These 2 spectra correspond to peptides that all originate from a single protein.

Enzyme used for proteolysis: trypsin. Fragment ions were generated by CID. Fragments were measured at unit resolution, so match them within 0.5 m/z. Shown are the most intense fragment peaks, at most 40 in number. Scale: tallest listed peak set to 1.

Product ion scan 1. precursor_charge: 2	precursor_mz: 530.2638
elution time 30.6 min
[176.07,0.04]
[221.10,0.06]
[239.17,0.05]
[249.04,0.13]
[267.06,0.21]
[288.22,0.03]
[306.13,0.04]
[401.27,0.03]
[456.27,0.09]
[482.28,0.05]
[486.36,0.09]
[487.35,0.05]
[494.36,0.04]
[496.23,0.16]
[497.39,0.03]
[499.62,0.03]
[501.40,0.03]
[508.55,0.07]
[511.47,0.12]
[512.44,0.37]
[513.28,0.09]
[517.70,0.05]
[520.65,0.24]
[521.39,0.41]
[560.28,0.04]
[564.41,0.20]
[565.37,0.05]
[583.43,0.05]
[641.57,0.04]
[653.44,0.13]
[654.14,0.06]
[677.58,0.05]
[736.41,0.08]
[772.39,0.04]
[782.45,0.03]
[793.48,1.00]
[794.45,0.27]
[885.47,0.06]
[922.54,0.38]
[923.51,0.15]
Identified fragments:
793.48 → y7
521.39 → prec-H2O 2+
922.54 → y8
794.45 → y7 isotope
267.06 → b2
564.41 → y4
496.23 → b5
923.51 → y8 isotope
249.04 → b2-H2O or b5 2+
736.41 → y6
885.47 → b8
565.37 → y4 isotope
239.17 → a2
772.39 → b7
306.13 → b3-H2O
288.22 → y2
497.39 → b5 isotope
401.27 → y3
Peptide call: HEGGDYILR
Match probability: 99%

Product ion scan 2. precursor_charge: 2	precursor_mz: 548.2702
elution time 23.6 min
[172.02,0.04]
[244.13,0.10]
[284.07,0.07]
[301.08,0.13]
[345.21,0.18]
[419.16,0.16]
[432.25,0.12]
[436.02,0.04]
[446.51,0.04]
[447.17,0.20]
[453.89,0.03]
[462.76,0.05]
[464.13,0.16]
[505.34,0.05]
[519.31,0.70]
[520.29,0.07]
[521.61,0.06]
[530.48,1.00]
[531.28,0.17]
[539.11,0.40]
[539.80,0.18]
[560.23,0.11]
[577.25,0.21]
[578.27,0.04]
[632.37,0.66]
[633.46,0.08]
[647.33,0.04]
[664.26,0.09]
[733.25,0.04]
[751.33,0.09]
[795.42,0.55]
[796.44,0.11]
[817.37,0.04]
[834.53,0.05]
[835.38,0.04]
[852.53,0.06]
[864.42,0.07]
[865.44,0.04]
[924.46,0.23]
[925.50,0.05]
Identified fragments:
519.31 → y5
632.37 → y6
795.42 → y7
539.11 → prec-H2O 2+
924.46 → y8
577.25 → b5
447.17 → b4-NH3
345.21 → y3
464.13 → b4
301.08 → b3
432.25 → y4
796.44 → y7 isotope
560.23 → b5-NH3
244.13 → y2
751.33 → b7
664.26 → b6
633.46 → y6 isotope
520.29 → y5 isotope
284.07 → b3-NH3
852.53 → b8
925.50 → y8 isotope
462.76 → y8 2+
172.02 → b2
733.25 → b7-H2O
647.33 → b6-NH3
578.27 → b5 isotope
Peptide call: GNEYISSTPK
Match probability: 99%

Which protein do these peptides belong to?
Glutamate--tRNA ligase (gltX, A0A1M5WLZ5, Butyrivibrio fibrisolvens).

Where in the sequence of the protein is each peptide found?
HEGGDYILR (34-42), GNEYISSTPK (216-225).

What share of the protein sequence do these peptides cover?
A total of 19 of 484 residues (4%).